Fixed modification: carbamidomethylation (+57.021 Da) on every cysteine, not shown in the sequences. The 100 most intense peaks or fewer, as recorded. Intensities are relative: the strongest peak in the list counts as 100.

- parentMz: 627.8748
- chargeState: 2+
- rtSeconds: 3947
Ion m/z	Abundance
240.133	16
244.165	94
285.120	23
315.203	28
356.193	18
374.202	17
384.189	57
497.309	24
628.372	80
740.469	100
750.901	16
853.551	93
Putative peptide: GSGTVIGGVIVAPK
P(correct): 90%
Precursor mass error: +0.6 ppm; Bonds covered: 4 of 13
Ion assignments:
244.165	y2
315.203	y3
740.469	y8
853.551	y9
285.120	b4-H2O
384.189	b5-H2O

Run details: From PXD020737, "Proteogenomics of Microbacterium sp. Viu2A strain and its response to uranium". Species sampled: Microbacterium sp. Conditions of this sample: strain: Viu2A. Proteins were proteolysed with trypsin. Spectra from Q Exactive HF.